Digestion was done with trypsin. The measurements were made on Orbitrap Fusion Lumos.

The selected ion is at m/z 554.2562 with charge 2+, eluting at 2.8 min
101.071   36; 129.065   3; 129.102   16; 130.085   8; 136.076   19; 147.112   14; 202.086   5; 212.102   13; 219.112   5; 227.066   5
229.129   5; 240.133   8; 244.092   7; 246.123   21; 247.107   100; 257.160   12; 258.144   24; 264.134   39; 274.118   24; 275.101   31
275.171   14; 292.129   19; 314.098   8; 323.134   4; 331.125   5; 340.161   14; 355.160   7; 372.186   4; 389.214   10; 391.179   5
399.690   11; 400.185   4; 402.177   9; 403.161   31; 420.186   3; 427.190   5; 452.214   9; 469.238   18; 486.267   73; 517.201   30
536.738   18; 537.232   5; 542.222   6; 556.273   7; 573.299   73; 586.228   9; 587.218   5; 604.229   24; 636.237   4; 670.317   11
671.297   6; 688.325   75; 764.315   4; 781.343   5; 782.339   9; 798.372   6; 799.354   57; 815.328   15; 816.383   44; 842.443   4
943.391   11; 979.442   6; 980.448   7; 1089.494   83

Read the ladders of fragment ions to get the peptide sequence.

Neutral precursor mass: 1106.498 Da, from m/z 554.2562 at charge 2+.

y series, reading in from the C-terminus, initial value water plus a proton (19.018):
y1 147.112: +128.094 = K
y2 275.171: +128.059 = Q
y3 389.214: +114.043 = N
y4 486.267: +97.053 = P
y5 573.299: +87.032 = S
y6 688.325: +115.026 = D
y7 816.383: +128.058 = Q
y8 979.442: +163.059 = Y
From the final y ion to the whole peptide (MH+): 128.06 = Q

Here is the b series, read from the N-terminus and starting from a proton (1.007):
b2 292.129: +291.122 = tentatively Q + Y, order unknown
b3 420.186: +128.057 = Q

The peptide QYQDSPNQK is the match, with a theoretical mass of 1106.499 Da.

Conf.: almost certain, 99%
Assigned peaks: {"688.325": "y6", "486.267": "y4", "573.299": "y5", "799.354": "y7-NH3", "816.383": "y7", "264.134": "a2", "101.071": "a1", "403.161": "b3-NH3", "275.101": "b2-NH3", "517.201": "b4-H2O", "274.118": "b2-H2O", "258.144": "y2-NH3", "292.129": "b2", "136.076": "imm Y", "469.238": "y4-NH3", "129.102": "y1-H2O", "815.328": "b7-H2O", "340.161": "internal PNQ", "275.171": "y2", "147.112": "y1", "212.102": "internal PN", "257.160": "y2-H2O", "399.690": "y7-H2O++", "943.391": "b8-H2O", "670.317": "y6-H2O", "389.214": "y3", "402.177": "b3-H2O", "130.085": "y1-NH3", "556.273": "y5-NH3", "244.092": "internal QD", "980.448": "y8 M+1", "979.442": "y8", "671.297": "y6-NH3", "798.372": "y7-H2O", "331.125": "internal QDS", "427.190": "internal SPNQ", "400.185": "y7-NH3++", "372.186": "y3-NH3", "420.186": "b3"}